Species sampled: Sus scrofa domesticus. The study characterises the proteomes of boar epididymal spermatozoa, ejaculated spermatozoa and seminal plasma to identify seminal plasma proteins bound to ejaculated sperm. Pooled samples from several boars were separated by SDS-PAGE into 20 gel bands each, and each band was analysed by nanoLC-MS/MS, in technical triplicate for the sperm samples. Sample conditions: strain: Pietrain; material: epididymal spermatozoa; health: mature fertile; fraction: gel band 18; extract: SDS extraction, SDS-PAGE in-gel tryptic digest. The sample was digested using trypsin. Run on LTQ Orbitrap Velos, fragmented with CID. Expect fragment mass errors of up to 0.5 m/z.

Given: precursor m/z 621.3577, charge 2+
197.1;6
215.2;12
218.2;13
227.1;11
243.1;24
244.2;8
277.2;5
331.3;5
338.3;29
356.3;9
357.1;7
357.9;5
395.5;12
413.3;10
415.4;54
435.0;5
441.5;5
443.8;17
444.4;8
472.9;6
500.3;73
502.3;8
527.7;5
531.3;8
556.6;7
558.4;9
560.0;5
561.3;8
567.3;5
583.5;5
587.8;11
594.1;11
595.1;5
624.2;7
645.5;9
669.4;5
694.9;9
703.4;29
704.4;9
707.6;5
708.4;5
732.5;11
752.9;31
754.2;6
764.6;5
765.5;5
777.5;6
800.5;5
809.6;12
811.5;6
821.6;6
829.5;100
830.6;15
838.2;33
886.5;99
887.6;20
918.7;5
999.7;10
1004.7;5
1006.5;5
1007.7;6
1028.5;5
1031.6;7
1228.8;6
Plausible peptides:
1) ELLGPSNSLIAK - 0.99
PTMs: none
Calculated monoisotopic mass: 1240.7027 Da
Error: -1.5 ppm
Matched intensity: 60%
Backbone bonds with an ion: 9 of 11
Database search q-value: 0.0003
Neutral mass: 1240.701 Da
Annotated peaks:
218.2 y2
331.3 y3
444.4 y4
531.3 y5
645.5 y6
732.5 y7
829.5 y8
415.4 y8++
886.5 y9
443.8 y9++
999.7 y10
500.3 y10++
243.1 b2
356.3 b3
413.3 b4
811.5 y8-H2O
338.3 b3-H2O
1007.7 b10-NH3
215.2 a2
830.6 y8 M+1
887.6 y9 M+1